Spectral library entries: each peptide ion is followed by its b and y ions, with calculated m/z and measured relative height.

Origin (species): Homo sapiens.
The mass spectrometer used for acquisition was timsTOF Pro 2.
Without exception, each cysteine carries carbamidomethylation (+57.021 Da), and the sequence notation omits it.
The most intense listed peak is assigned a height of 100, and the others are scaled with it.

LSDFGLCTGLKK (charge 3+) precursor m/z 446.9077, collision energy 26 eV
316.150|72 b3,
388.292|86 y3,
438.752|75 y8^2,
445.313|67 y4,
512.286|68 y9^2,
520.240|50 b5,
546.361|73 y5,
569.800|83 y10^2,
613.316|100 y11^2,
633.324|6 b6,
706.392|77 y6,
819.476|65 y7,
876.497|52 y8

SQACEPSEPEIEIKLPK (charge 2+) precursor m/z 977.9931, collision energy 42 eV
287.135|21 b3,
447.166|100 b4,
576.208|88 b5,
840.555|66 y7,
1066.651|48 y9,
1282.725|56 y11,
1379.778|25 y12,
1598.737|72 b14

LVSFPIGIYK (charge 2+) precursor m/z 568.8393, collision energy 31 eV
300.192|51 b3,
310.176|41 y2,
423.260|23 y3,
447.260|37 b4,
480.282|38 y4,
544.313|32 b5,
593.366|26 y5,
690.419|97 y6,
837.487|22 y7,
924.519|100 y8,
1023.587|33 y9

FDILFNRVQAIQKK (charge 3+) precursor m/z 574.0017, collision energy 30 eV
263.103|32 b2,
376.187|33 b3,
403.266|30 y3,
542.833|52 y9^2,
567.309|51 b9^2,
587.388|32 y5,
616.367|82 y10^2,
636.339|33 b5,
672.909|100 y11^2,
715.446|23 y6,
729.451|24 y12^2,
786.965|93 y13^2,
787.446|38 b13^2,
1005.552|17 b8,
1133.610|27 b9

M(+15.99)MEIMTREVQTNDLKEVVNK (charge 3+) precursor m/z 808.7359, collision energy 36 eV
415.261|100 y7^2,
459.293|32 y4,
633.288|61 b10^2,
758.404|60 y13^2,
829.514|39 y7,
836.455|57 y14^2,
952.499|53 y16^2,
1009.041|55 y17^2,
1032.992|62 b17^2,
1058.584|40 y9,
1073.562|40 y18^2,
1082.526|50 b18^2,
1139.547|64 b19^2,
1159.632|27 y10

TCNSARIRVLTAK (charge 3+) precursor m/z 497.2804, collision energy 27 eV
262.086|32 b2,
319.198|22 y3,
400.771|37 y7^2,
402.195|15 b7^2,
480.246|39 b8^2,
531.350|24 y5,
557.856|13 y10^2,
586.322|41 b10^2,
614.878|36 y11^2,
636.846|49 b11^2,
672.364|100 b12^2,
687.451|26 y6,
694.893|28 y12^2,
1058.552|7 b9

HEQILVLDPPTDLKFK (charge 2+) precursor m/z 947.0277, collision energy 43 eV
267.109|68 b2,
294.181|100 y2,
395.167|56 b3,
508.251|72 b4,
621.336|46 b5,
720.404|40 b6,
751.435|37 y6,
833.488|63 b7,
945.540|43 y8,
948.515|57 b8,
1060.567|29 y9,
1173.651|35 y10

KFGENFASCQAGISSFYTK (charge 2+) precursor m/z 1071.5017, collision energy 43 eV
576.278|100 b5,
645.324|29 y5,
732.356|77 y6,
973.499|69 y9,
1297.563|77 b12

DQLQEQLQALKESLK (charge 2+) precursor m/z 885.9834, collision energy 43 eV
244.093|86 b2,
347.229|78 y3,
357.177|72 b3,
476.271|83 y4,
485.235|80 b4,
604.366|58 y5,
614.278|48 b5,
717.451|97 y6,
742.337|37 b6,
788.488|46 y7,
855.421|32 b7,
916.546|39 y8,
983.479|99 b8,
1029.630|38 y9,
1054.516|73 b9,
1157.689|100 y10,
1167.600|34 b10,
1286.731|52 y11,
1414.790|24 y12,
1511.770|56 b13,
1624.854|32 b14

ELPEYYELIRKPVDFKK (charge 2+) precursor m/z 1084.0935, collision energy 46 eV
422.276|100 y3,
537.303|26 y4,
733.424|35 y6,
861.519|54 y7,
1306.668|29 b10